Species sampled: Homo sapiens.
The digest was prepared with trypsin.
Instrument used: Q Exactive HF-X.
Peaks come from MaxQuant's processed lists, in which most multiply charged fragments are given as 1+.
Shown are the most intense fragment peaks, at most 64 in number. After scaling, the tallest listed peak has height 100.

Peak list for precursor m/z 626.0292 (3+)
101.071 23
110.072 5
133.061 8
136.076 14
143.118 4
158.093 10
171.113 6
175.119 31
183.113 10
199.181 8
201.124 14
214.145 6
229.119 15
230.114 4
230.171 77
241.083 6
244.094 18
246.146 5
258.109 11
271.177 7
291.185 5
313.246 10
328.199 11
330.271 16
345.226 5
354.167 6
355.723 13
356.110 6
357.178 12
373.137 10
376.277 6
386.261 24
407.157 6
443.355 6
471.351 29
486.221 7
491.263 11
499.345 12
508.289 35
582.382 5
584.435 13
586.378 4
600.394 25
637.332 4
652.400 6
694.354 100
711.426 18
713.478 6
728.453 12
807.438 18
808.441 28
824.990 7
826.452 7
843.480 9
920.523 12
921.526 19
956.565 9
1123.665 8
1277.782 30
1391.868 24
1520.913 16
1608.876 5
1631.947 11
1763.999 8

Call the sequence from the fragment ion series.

The precursor m/z of 626.0292 at charge 3+ translates to a neutral mass of 1875.066 Da.

y series, read from the C-terminus, starting from water plus a proton (19.018):
y1 175.119: +156.101 = R
y3 345.226: +170.107 = possibly A + V, or G + L/I (order not shown)
y4 508.289: +163.063 = Y
y5 637.332: +129.043 = E
y6 694.354: +57.022 = G
y7 807.438: +113.084 = L/I
y8 920.523: +113.085 = L/I
y9 1277.782: +357.259 = K(+229.16)
Whole peptide (MH+) minus the last y ion: 598.29 = unidentified residues

From the N-terminus, the b series, with one proton (1.007) as its origin:
b2 229.119: +228.112 = possibly D + L/I, or E + V, or M + P (order not shown)
b3 357.178: +128.059 = Q
b4 486.221: +129.043 = E
b6 956.565: +470.344 = possibly K(+229.16) + L/I (order not shown)

Joining the ladders at b 486.221 and y 1277.782: 113.08 = L/I

Together the steps give <228.112>QELK(tmt)LLGEY<170.107>R, with each open stretch written as its mass. Read L as L or I.

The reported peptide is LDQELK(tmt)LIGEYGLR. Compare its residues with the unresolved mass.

Gap 228.112 -> LD (228.111)
Gap 170.107 -> GL (170.106)
The peptide's calculated mass is 1875.067 Da.

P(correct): 0.99
Explained peaks:
101.071,immonium Q
136.076,immonium Y
158.093,y1-NH3
175.119,y1
201.124,a2
229.119,b2
230.171,tag ion
271.177,y2-NH3
328.199,y3-NH3
345.226,y3
357.178,b3
373.137,DQE internal
407.157,GEYG internal
486.221,b4
491.263,y4-NH3
508.289,y4
582.382,ELK(tmt)-H2O internal
584.435,LK(tmt)L internal
600.394,ELK(tmt) internal
637.332,y5
694.354,y6
713.478,ELK(tmt)L internal
728.453,QELK(tmt) internal
807.438,y7
920.523,y8
956.565,b6
1277.782,y9